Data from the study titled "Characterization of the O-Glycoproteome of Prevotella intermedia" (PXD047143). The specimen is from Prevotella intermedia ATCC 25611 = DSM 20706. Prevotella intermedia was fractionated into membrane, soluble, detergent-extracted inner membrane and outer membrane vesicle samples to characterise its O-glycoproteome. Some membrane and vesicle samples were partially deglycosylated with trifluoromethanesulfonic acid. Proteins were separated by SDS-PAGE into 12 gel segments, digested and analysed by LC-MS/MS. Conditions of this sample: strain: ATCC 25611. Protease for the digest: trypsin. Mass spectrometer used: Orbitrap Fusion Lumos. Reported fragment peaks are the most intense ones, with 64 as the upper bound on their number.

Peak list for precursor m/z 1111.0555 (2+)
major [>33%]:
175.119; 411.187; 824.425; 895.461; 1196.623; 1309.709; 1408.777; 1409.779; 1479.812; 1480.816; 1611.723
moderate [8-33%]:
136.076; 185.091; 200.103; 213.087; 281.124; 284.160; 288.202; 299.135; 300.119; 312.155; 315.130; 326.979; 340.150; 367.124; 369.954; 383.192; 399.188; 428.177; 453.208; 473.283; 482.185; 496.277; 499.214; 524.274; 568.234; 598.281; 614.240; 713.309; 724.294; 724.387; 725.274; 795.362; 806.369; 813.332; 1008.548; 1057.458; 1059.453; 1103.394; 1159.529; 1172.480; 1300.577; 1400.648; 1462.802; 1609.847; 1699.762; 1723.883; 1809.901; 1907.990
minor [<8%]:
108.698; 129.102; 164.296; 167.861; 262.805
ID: AQDPSNEAVLSTLASTYNALR
Confidence in the match: 99%
Modifications: none
Calculated mass: 2220.1022 Da
Error: -2.6 ppm
Matched intensity: 58%
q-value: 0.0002
Cleavage: one end was not made by the enzyme
Stretches of unproven order: A1-Q2, P4-S5, N6-E7, S11-T12, S15-Y17, N18-A19
Fragment ions:
mz,ion
136.076,Y immonium
175.119,y1
185.091,int(PS)
200.103,b2
213.087,int(DP)
281.124,int(PSN-H2O)
288.202,y2
299.135,int(PSN)
300.119,int(DPS)
315.130,b3
428.177,int(QDPS)
473.283,y4
482.185,b5-NH3
499.214,b5
598.281,int(PSNEAV)
724.294,b7-H2O
725.274,b7-NH3
813.332,b8
824.425,y7
895.461,y8
1008.548,y9
1196.623,y11
1309.709,y12
1408.777,y13
1409.779,y13 iso1
1479.812,y14
1480.816,y14 iso1